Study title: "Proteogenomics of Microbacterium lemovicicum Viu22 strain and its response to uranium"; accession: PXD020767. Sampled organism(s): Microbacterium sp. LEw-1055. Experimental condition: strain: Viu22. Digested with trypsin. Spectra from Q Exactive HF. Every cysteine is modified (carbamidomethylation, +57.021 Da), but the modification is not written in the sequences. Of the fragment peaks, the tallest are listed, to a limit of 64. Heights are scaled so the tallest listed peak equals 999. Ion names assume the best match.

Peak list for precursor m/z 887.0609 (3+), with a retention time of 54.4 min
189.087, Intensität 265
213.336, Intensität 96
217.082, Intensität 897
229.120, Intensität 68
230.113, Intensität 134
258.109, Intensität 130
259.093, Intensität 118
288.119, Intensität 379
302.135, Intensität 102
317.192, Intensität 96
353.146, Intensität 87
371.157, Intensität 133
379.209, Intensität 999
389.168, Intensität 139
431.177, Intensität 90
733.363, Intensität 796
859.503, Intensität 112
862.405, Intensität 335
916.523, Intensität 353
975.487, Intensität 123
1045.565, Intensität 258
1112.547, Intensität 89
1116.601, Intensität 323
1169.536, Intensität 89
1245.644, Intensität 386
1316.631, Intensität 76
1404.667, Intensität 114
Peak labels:
  189.087 a2
  217.082 b2
  230.113 int. TQ
  258.109 int. QE
  288.119 b3
  371.157 b4-18
  379.209 y3
  389.168 b4
  733.363 y7
  862.405 y8
  975.487 y9
  1112.547 y10
  1316.631 y12
Leading candidate: TDATQEQTDEHSFGHLEPAADGFR
Estimated confidence: strong, 90%
Not ruled out: -
Molecular formula: C112H163N33O43 | Monoisotopic mass: 2658.1583 Da | Mass error: +1.0 ppm | Matched intensity: 66% | Bonds covered: 9 of 23 | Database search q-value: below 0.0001
Likely co-fragmented peptide: TAEEVEAEGTTGALVAAR, 2+, precursor 887.95. Ions: b3 302.135, y3 317.192, b4 431.177, y9 859.503, y10 916.523, y11 1045.565, y12 1116.601, y13 1245.644